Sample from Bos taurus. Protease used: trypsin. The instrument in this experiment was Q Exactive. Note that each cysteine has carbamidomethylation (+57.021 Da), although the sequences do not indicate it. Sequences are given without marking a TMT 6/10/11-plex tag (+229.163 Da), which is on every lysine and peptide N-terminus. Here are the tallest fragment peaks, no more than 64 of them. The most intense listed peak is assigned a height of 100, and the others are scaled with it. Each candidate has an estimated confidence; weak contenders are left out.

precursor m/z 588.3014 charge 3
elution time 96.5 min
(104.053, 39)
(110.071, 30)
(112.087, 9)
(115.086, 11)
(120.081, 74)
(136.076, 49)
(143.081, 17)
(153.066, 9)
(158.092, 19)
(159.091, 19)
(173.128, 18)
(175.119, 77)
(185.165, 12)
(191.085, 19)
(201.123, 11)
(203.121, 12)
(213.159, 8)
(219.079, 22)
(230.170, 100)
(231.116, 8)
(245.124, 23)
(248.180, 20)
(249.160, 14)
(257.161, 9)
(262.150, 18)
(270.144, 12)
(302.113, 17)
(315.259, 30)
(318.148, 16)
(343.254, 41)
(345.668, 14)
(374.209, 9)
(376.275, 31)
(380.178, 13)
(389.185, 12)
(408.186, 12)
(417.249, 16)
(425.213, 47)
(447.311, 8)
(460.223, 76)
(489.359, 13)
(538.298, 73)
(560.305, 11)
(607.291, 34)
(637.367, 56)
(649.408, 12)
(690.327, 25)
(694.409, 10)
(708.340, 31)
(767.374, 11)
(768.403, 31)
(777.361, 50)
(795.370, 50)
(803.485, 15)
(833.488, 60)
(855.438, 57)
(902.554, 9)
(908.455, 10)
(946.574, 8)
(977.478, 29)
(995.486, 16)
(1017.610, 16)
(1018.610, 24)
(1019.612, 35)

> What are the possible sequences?
DDFTSLSMVLYSR
ID confidence: very high, 99%
Competing matches: none

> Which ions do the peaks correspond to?
intact tag 230.170, y1 175.119, b2 460.223, imm F 120.081, y4 538.298, y7 855.438, y5 637.367, b5-H2O 777.361, b5 795.370, imm Y 136.076, y3 425.213, imm M 104.053, b3 607.291, b4 708.340, y6 768.403, b7-H2O 977.478, b4-H2O 690.327, y2-NH3 245.124, internal SM 219.079, internal SM-CO 191.085, y1-NH3 158.092, y2 262.150, internal SL-CO 173.128, b7 995.486, internal SMV 318.148, internal MV-CO 203.121, internal VL-CO 185.165, y3-NH3 408.186, a5 767.374, internal SL 201.123, b6 908.455, imm R-NH3 112.087, internal MV 231.116, internal VL 213.159

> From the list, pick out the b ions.
b2, b3, b4, b5, b6 and b7.

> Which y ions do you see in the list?
y1, y2, y3, y4, y5, y6 and y7.

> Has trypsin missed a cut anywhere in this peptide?
The peptide contains none.